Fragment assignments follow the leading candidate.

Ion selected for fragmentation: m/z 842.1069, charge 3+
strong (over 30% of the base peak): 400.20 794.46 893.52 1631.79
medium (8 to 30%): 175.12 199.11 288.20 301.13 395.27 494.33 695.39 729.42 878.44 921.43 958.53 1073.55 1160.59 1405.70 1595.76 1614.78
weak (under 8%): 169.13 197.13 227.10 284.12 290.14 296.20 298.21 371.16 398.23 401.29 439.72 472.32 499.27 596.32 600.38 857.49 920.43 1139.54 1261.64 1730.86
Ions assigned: internal-VP-28 at 169.13; y_1 at 175.12; internal-VP at 197.13; internal-PE-28 at 199.11; internal-PE at 227.10; internal-PEG at 284.12; y_2 at 288.20; internal-VPV at 296.20; internal-VVV at 298.21; b_2 at 301.13; internal-PEGS at 371.16; internal-VPVV at 395.27; b_3 at 400.20; y_3 at 401.29; y_4 at 472.32; internal-PVVVV at 494.33; b_5 at 596.32; y_5 at 600.38; b_6 at 695.39; y_6 at 729.42; b_7 at 794.46; y_7 at 857.49; b_8 at 893.52; y_8 at 958.53; y_9 at 1073.55; y_10 at 1160.59; y_11 at 1261.64; y_13 at 1405.70; y_15 at 1631.79; y_16 at 1730.86
Candidate sequences:
* YHVPVVVVPEGSTSDTQEQAILR (secure, 99%)
Mods: none
Calculated mass: 2523.2969 Da
Error: +0.8 ppm
Bonds covered: 18 of 22
Neutral mass: 2523.299 Da

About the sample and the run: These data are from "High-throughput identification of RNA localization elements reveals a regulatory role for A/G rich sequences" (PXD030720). Origin (species): Mus musculus. Sample conditions: material: RNA pull-down eluate from differentiated neuronal cell lysate; extract: desthiobiotinylated RNA affinity purification. Peptides were generated by digestion with trypsin. Analysis was carried out on Q Exactive HF. The software merged each recognised isotope cluster into one peak at charge 1.